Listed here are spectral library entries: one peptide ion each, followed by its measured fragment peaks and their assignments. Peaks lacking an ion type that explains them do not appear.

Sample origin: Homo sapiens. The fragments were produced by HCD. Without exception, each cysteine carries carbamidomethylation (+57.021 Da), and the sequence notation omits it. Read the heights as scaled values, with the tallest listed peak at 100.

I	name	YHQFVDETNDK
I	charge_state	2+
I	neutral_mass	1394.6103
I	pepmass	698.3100
pic 110.072 / 19 immonium H
pic 129.103 / 10 y1-H2O
pic 130.086 / 8 y1-NH3
pic 136.076 / 10 immonium Y
pic 147.113 / 13 y1
pic 244.129 / 2 y2-H2O
pic 262.140 / 8 y2
pic 266.125 / 8 int(HQ)
pic 273.134 / 22 a2
pic 301.129 / 100 b2
pic 359.156 / 2 y3-NH3
pic 376.184 / 8 y3
pic 429.188 / 30 b3
pic 477.231 / 13 y4
pic 576.259 / 4 b4
pic 588.262 / 2 y5-H2O
pic 606.273 / 14 y5
pic 616.781 / 28 y10++
pic 689.802 / 4 p-NH3++
pic 721.299 / 15 y6
pic 820.371 / 10 y7
pic 967.436 / 31 y8
pic 1077.479 / 8 y9-H2O
pic 1078.466 / 30 y9-NH3
pic 1095.496 / 35 y9
Assignment confidence: 99%